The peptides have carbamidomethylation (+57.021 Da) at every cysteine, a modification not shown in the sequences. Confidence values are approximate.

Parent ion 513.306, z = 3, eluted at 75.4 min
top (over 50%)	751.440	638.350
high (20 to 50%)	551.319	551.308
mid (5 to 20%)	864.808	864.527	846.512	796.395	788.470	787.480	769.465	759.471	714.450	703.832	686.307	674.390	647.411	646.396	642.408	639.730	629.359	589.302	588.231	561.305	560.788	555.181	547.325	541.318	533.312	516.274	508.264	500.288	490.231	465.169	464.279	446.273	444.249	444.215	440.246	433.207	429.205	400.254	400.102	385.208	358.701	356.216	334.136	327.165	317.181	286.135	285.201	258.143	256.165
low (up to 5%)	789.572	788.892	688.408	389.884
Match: IKEGFVLLSSGLFK
Confidence: 90%
Chemical formula: C74H120N16O19
Explained intensity: 39%
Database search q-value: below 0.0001
Measured neutral mass: 1536.896 Da
Residues the ladder does not order: I1-V6, G11-K14
Peak identities: y4 464.28, y5 551.32, y6 638.35, y7 751.44, y8 864.53, b6 674.39, b7 787.48, y5-H2O 533.31, y8-H2O 846.51, y10-NH3++ 547.33, b7-H2O 769.47, a6 646.40, EGFV internal 433.21

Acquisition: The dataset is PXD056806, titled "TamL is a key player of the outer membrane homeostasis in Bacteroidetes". Sample origin: Flavobacterium johnsoniae. The protease used was trypsin. Acquisition instrument: timsTOF Pro.